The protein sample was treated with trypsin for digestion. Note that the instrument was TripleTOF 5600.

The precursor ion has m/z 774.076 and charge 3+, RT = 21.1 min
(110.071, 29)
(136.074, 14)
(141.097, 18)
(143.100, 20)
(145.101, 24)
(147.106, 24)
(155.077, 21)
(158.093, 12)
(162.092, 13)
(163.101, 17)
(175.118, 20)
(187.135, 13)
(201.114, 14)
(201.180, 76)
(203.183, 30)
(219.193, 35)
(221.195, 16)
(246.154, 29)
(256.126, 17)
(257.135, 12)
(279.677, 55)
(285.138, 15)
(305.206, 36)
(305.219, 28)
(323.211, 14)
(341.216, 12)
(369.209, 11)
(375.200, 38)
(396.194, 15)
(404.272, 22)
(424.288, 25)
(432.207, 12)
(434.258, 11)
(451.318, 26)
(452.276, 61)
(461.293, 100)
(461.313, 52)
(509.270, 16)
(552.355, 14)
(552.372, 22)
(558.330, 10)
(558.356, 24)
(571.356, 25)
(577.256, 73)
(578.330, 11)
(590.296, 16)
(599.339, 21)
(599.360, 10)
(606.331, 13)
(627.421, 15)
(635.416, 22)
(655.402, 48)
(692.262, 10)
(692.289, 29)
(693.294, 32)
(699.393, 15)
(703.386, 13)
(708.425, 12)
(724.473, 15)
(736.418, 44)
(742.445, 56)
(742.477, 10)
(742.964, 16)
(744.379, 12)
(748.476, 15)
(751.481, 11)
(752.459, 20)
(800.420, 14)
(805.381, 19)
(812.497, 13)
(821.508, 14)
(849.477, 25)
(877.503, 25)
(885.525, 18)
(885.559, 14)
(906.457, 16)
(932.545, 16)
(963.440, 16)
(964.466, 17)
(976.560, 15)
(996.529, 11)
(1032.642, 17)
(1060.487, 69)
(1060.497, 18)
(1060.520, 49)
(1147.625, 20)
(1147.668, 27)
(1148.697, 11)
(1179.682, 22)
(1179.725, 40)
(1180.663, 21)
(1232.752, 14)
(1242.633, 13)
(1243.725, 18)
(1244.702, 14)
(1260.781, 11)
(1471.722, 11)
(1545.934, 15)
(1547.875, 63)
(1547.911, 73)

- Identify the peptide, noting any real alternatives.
  (+304.21)-VGPPPPPSGGLPGTLN(+0.98)SDEAR
Confidence: very high

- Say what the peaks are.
  y(5): 577.26
y(10): 1060.49
b(4): 655.40
y(3): 375.20
y(2): 246.15
y(6): 692.29
b(3): 558.36
b(10): 1147.63
b(5): 752.46
y(1): 175.12
y(7): 805.38
y(9): 963.44
y(1)-NH3: 158.09
y(15): 1471.72

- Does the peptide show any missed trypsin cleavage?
  None were missed.

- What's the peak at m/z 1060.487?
  The peak at m/z 1060.487 is the ion y(10), which here means the last 10 residues (PGTLNSDEAR), charge 1+.

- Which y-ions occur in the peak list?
  y1, y2, y3, y5, y6, y7, y9, y10 and y15.